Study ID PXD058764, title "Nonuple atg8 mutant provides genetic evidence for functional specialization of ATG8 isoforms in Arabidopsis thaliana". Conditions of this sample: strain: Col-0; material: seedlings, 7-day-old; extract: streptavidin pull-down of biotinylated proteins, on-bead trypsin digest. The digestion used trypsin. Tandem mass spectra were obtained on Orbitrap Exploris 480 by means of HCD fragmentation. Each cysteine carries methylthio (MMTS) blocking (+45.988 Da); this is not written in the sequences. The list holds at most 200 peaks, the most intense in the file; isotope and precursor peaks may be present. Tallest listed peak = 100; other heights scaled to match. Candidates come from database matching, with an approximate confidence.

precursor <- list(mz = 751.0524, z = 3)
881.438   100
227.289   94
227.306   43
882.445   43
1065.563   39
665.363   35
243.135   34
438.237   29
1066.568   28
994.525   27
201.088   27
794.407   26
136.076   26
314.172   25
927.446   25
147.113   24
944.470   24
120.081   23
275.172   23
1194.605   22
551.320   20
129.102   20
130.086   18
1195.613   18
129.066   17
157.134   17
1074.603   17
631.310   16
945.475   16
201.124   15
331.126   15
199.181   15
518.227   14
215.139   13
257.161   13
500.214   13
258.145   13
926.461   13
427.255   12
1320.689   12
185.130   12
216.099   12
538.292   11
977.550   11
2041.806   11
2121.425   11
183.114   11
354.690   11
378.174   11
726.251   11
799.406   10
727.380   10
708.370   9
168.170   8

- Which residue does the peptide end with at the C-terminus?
  K = lysine.

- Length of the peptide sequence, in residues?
  Residue count: 20.

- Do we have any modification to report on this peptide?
  Modifications to report: none.

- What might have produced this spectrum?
  SSNTQLLAELEALSENLYQK
Conf.: 99%

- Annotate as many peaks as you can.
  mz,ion
147.113,y1
275.172,y2
438.237,y3
551.320,y4
665.363,y5
794.407,y6
881.438,y7
994.525,y8
1065.563,y9
1194.605,y10
518.227,b5
631.310,b6
944.470,b9
129.102,y1-H2O
130.086,y1-NH3
257.161,y2-H2O
258.145,y2-NH3
500.214,b5-H2O
926.461,b9-H2O
927.446,b9-NH3
157.134,int LA-CO
183.114,int LS-H2O
185.130,int LA
201.088,int AE
201.124,int LS
215.139,int EL-CO
216.099,int NT
243.135,int EL
314.172,int LAE
331.126,int SEN
427.255,int LLAE
136.076,imm Y
882.445,y7 isotope
945.475,b9 isotope
1066.568,y9 isotope
1195.613,y10 isotope

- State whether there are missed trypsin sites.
  Missed sites: 0.